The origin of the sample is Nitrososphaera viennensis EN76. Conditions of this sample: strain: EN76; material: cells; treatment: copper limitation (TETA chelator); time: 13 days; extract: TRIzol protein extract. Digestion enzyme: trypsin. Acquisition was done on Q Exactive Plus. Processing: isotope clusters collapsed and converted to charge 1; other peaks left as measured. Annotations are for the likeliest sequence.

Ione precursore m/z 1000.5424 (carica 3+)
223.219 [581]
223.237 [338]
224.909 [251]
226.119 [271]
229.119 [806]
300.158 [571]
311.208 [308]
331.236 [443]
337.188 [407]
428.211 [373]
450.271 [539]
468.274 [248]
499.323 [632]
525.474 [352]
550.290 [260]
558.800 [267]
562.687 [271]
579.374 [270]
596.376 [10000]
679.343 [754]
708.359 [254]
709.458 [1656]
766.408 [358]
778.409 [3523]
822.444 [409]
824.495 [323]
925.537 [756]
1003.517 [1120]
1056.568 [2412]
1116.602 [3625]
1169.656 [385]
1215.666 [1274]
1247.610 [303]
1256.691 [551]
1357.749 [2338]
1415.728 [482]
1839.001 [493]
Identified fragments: 226.119 = PAG internal, 229.119 = EV internal, 300.158 = b3, 331.236 = y3, 337.188 = PPAA internal, 428.211 = VEAQ internal, 450.271 = PPAAI internal, 499.323 = y5, 550.290 = b5, 558.800 = b11^2, 596.376 = y6, 679.343 = b6, 709.458 = y7, 778.409 = b7, 824.495 = y8, 925.537 = y9, 1003.517 = b10, 1056.568 = y10, 1116.602 = b11, 1169.656 = y11, 1215.666 = b12, 1256.691 = y12, 1357.749 = y13, 1415.728 = b14
Shortlist:
1) VAEIHEVPAGIVEAQVTSIMTDLPPAAIK | 0.99
Molecular formula: C134H223N33O42S
Intensity explained: 88%
Protein's organism: Nitrososphaera viennensis
Observed mass: 2998.605 Da
Stretches of unproven order: V1-E3, I4-H5, P8-G10, E13-A14, Q15-V16, P25-A26, A27-K29